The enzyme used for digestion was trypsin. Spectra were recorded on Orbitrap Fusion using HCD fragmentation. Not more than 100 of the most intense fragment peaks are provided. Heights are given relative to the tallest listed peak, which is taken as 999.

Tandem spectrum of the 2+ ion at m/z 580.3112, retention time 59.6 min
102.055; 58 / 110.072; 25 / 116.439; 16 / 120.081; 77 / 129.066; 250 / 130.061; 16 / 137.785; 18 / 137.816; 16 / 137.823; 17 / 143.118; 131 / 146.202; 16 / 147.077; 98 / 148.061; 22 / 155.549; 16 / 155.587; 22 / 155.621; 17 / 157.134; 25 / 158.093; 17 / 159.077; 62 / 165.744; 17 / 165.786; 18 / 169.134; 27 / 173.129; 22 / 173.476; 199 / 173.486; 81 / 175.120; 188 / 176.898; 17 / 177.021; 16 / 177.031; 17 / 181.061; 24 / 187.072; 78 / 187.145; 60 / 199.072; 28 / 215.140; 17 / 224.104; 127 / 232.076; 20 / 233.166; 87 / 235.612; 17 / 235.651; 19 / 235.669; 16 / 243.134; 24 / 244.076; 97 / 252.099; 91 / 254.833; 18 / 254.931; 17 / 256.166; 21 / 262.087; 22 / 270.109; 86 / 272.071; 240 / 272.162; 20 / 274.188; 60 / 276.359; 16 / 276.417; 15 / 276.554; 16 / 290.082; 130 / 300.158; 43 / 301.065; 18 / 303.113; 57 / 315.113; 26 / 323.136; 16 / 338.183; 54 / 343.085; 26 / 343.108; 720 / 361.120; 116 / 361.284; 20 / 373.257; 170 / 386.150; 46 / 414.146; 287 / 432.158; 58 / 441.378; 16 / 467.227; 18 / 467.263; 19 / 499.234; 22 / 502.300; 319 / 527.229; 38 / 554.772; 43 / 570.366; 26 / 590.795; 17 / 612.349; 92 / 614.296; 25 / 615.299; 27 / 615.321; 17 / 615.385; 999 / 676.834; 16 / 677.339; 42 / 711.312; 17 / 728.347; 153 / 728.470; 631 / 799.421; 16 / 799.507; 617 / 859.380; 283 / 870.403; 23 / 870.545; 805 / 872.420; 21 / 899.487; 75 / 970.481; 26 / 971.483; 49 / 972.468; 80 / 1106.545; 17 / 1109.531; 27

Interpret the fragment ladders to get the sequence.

With a charge of 2+, the precursor at m/z 580.3112 amounts to 1158.608 Da as a neutral molecule.

For the y series, read from the C-terminus and start from water plus a proton (19.018):
y1 175.120: +156.102 = R
y2 274.188: +99.068 = V
y3 373.257: +99.069 = V
y4 502.300: +129.043 = E
y5 615.385: +113.085 = L/I
y6 728.470: +113.085 = L/I
y7 799.507: +71.037 = A
y8 870.545: +71.038 = A
The gap from the last y ion to the whole peptide (MH+) is 289.07, which corresponds to a gap that could be C(+57.02) + E

b series read N-terminus first; origin at a proton (1.007):
b2 290.082: +289.075 = a gap that could be C(+57.02) + E
b3 361.120: +71.038 = A
b4 432.158: +71.038 = A

Result: [gap 289.075]AALLEVVR, incomplete where a mass is shown. Any L could be I.

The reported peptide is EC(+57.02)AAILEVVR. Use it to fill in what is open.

289.075: EC(+57.02), 289.073 by calculation
Peptide mass: 1158.607 Da (calculated).

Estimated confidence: confident
Identified fragments:
102.055 → a1
158.093 → y1-NH3
175.120 → y1
215.140 → internal LE-CO
232.076 → internal C(+57.02)A
243.134 → internal LE
256.166 → internal AAI
262.087 → a2
272.071 → b2-H2O
274.188 → y2
290.082 → b2
303.113 → internal C(+57.02)AA
343.108 → b3-H2O
361.120 → b3
373.257 → y3
414.146 → b4-H2O
432.158 → b4
502.300 → y4
527.229 → b5-H2O
615.385 → y5
728.470 → y6
799.507 → y7
870.545 → y8
Probably mixed in: DAIMNFEYR (2+), giving b2 187.072, b3 300.158, y2 338.183, y3 467.227, y4 614.296, y6 859.380, y7 972.468